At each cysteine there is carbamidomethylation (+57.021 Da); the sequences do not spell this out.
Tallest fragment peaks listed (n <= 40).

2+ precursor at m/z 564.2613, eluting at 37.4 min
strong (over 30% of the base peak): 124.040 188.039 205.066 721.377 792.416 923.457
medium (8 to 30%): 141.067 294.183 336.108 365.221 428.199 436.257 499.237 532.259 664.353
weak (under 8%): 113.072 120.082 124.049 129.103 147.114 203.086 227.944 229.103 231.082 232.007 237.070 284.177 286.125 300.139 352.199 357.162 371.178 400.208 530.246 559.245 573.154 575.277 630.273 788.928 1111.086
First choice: GM[Oxidation]MAGPMAAFK (prob. 0.99)
PTMs: oxidation on M2 | Bonds covered: 8 of 10 | Order not fixed by the main ion series: G1-M2, P6-M7
What each peak is:
120.082  imm. F
129.103  y1-H2O
141.067  b2-CH4SO
147.114  y1
203.086  MA internal
205.066  b2
229.103  PM internal
286.125  GPM internal
294.183  y2
300.139  PMA internal
336.108  b3
357.162  MAGP internal
365.221  y3
371.178  PMAA internal
436.257  y4
532.259  precursor-CH4SO++
664.353  y6
721.377  y7
792.416  y8
923.457  y9

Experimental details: Source organism: Homo sapiens. Enzyme: trypsin. Note that fragmentation was by HCD.